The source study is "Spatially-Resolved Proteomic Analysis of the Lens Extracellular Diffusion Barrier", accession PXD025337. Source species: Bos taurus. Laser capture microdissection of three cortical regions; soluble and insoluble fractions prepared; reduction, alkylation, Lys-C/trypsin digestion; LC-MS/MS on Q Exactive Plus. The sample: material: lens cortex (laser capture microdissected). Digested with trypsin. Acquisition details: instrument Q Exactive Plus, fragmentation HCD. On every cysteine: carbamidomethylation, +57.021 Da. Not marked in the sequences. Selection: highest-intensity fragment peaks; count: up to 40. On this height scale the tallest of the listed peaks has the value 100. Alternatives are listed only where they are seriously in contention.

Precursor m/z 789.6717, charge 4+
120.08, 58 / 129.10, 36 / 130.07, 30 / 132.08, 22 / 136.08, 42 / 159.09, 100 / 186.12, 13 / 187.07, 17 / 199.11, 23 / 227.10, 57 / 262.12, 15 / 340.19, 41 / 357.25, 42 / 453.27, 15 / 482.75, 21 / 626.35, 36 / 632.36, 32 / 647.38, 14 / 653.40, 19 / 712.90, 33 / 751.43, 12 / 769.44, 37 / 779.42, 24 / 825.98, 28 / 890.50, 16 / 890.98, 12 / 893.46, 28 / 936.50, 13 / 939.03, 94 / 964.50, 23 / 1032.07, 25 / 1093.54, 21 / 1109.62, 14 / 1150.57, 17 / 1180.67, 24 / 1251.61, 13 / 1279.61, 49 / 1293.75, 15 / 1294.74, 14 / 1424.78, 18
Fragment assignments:
357.25  y3 +PLK
653.40  y6 +PAQ
1109.62  y9 +NWR
1180.67  y10 +A
1293.75  y11 +L
647.38  y11++
1424.78  y12 +M
712.90  y12++
769.44  y13++ +L
825.98  y14++ +L
890.50  y15++ +E
939.03  y16++ +P
626.35  y16+++
1032.07  y18++ +GE
632.36  b5
779.42  b6 +F
893.46  b7 +N
964.50  b8 +A
482.75  b8++
1093.54  b9 +E
1150.57  b10 +G
1279.61  b11 +E
129.10  y1-H2O
751.43  a6
936.50  a8
1251.61  a11
187.07  int EG
199.11  int EP-CO
227.10  int EP
262.12  int NF
340.19  int PEL
453.27  int PELL
120.08  imm F
159.09  imm W
Best match: FRTLNFNAEGEPELLMLANWRPAQPLK (high, 99%)
Mass error: +6.0 ppm
Matched intensity: 89%
Bond coverage: 16 of 26
Protein's organism: Bos taurus
Measured neutral mass: 3154.658 Da
Order taken from the database: F1-N5, N19-R21, P22-Q24, P25-K27